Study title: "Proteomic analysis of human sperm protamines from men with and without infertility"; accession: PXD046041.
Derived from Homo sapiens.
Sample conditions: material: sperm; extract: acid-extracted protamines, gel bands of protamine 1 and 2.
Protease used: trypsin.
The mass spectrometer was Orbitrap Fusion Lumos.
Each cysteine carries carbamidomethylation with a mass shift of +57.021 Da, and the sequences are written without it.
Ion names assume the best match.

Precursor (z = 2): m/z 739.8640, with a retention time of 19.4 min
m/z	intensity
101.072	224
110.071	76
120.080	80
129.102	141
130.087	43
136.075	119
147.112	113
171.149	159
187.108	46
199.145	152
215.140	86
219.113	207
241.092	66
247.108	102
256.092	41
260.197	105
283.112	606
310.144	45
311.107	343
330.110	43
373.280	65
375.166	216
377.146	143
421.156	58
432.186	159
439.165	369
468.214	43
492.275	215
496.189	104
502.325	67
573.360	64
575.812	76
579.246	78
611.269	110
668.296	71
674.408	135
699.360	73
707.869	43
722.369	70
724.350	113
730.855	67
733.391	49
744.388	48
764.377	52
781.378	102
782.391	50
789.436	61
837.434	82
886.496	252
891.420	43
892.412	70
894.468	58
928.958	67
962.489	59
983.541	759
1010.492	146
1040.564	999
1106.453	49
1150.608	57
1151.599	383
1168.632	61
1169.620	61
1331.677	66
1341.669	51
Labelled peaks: 147.112 is y1, 260.197 is y2, 373.280 is y3, 502.325 is y4, 573.360 is y5, 674.408 is y6, 789.436 is y7, 886.496 is y8, 983.541 is y9, 492.275 is y9^2+, 1040.564 is y10, 1168.632 is y11, 1331.677 is y12, 311.107 is b2, 439.165 is b3, 496.189 is b4, 1106.453 is b10, 129.102 is y1-18, 130.087 is y1-17, 1150.608 is y11-18, 1151.599 is y11-17, 575.812 is y11-18^2+, 247.108 is b2-64, 375.166 is b3-64, 421.156 is b3-18, 432.186 is b4-64, 283.112 is a2, 707.869 is precursor-64^2+, 730.855 is precursor-18^2+, 611.269 is internal-PPDTAE, 101.072 is Q immonium, 136.075 is Y immonium
Best hit: M[+15.9949]YQGPPDTAEIIK, probability 0.99
Calculated mass: 1477.7123 Da
Precursor error: +0.8 ppm
Cleavages seen: 12 of 12
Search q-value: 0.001
Protein: Alpha-ketoglutarate dehydrogenase component 4 (KGD4, P82909)
Residues: 66-78
Taxon: Homo sapiens
Termini: one end was not made by the enzyme